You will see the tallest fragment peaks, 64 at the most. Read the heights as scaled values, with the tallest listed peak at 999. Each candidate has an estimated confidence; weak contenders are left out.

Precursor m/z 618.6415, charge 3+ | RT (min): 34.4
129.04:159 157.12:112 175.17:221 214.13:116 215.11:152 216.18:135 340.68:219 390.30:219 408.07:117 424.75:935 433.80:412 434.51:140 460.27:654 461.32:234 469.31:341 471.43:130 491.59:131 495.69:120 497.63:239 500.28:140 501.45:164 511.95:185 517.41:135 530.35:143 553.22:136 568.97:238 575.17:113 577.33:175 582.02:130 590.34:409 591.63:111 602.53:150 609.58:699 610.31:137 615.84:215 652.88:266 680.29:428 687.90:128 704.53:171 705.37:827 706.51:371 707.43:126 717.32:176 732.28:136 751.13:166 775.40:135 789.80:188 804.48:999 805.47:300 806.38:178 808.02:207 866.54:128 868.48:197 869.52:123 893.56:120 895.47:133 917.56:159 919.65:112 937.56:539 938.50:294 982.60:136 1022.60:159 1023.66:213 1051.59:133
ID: ARHEADVSAIVDEANTR
Conf.: almost certain
Formula: C75H124N26O29 | Monoisotopic mass: 1852.9028 Da | Precursor mass error: -0.0 ppm | Explained intensity: 51% | Protein: Uncharacterized protein (TGME49_289540, S8EZZ7) | Species: Toxoplasma gondii | Observed mass: 1852.903 Da | Order not shown by the fragments: A1-D6, V7-S8, N15-T16
Peaks accounted for: y1 = 175.17 | y3 = 390.30 | y4 = 461.32 | y5 = 590.34 | y6 = 705.37 | y7 = 804.48 | y8 = 917.56 | b6 = 680.29 | b6++ = 340.68 | b8 = 866.54 | b8++ = 433.80 | b9 = 937.56 | b9++ = 469.31 | y1-H2O = 157.12 | b8-H2O++ = 424.75 | b9-H2O++ = 460.27 | y6 13C = 706.51 | y7 13C = 805.47 | b9 13C = 938.50

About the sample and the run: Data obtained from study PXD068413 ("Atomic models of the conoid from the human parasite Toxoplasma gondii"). Organism(s): Toxoplasma gondii. The digesting enzyme was trypsin. The instrument was Orbitrap Eclipse. Expect fragment mass errors of up to 0.5 m/z.